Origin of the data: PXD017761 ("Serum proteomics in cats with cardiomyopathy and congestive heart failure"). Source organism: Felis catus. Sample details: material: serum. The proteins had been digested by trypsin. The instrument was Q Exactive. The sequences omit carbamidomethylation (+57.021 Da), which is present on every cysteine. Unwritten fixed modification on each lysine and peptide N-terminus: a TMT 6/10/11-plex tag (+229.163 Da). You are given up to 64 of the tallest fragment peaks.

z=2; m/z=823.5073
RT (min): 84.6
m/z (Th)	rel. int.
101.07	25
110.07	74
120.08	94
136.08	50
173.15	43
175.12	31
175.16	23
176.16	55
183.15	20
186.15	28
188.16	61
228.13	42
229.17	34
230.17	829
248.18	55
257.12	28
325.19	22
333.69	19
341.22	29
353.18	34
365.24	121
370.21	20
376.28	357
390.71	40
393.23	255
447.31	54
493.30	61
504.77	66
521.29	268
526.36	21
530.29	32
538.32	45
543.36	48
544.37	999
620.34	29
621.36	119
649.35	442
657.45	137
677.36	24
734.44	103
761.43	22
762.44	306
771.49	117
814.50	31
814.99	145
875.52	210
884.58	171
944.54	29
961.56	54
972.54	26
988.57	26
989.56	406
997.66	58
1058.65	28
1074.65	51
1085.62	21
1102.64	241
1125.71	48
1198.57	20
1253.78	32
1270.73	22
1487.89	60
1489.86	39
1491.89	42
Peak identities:
376.28  y1
447.31  y2
544.37  y3
657.45  y4
771.49  y5
884.58  y6
997.66  y7
1125.71  y8
1253.78  y9
393.23  b1
521.29  b2
649.35  b3
762.44  b4
875.52  b5
989.56  b6
1102.64  b7
1270.73  b9
526.36  y3-H2O
972.54  b6-NH3
1085.62  b7-NH3
365.24  a1
493.30  a2
621.36  a3
734.44  a4
961.56  a6
1074.65  a7
814.50  p-H2O^2+
814.99  p-NH3^2+
228.13  int. LN
257.12  int. QQ
325.19  int. NIP
341.22  int. ILN
370.21  int. QQI
101.07  immonium Q
136.08  immonium Y
230.17  tag ion
Top hit: YQQILNIPAK, probability 0.99
Monoisotopic mass: 1644.9969 Da; Mass error: +1.9 ppm; Backbone bonds with an ion: 9 of 9; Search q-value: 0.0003; Taxon: Felis catus; Order not shown by the fragments: none